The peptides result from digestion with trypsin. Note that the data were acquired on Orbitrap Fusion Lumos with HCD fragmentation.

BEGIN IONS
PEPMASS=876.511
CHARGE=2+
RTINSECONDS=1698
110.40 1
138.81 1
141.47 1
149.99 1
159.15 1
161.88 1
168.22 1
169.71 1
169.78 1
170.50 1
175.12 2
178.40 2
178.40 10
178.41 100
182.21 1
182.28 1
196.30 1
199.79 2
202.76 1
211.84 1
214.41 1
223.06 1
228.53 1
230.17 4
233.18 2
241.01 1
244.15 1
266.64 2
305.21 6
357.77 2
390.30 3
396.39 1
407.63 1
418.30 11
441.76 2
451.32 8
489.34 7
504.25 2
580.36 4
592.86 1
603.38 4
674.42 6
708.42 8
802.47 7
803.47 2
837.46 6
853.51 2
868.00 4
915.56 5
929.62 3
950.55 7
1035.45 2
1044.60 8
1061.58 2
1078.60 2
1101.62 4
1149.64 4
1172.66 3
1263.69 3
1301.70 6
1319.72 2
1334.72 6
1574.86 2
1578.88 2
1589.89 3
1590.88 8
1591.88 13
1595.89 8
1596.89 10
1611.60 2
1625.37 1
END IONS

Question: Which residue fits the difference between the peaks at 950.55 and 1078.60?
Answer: The distance between the peaks is 128.05, which fits the residue mass of glutamine (Q), 128.06.

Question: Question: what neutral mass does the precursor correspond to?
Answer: 1751.007 Da = 2 × (m/z − 1.00728).

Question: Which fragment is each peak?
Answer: 451.32 y1, 580.36 y2, 708.42 y4, 837.46 y5, 950.55 y6, 1078.60 y7, 1149.64 y8, 1263.69 y9, 1334.72 y10, 418.30 b1, 489.34 b2, 603.38 b3, 674.42 b4, 802.47 b5, 915.56 b6, 1044.60 b7, 1101.62 b8, 1172.66 b9, 1301.70 b10, 1061.58 y7-NH3, 390.30 a1, 868.00 p-NH3^2, 305.21 intact tag

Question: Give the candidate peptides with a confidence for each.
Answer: [+304.2071]-LANAQLEGAEK[+304.2071] [99%]

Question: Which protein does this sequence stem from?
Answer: Protein Daple (CCDC88C, Q9P219), residues 808 to 818.

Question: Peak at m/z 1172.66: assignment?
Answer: Peak at m/z 1172.66, assigned b9: the first 9 residues (LANAQLEGA), charge 1+.

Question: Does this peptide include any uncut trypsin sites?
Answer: Missed sites: 0.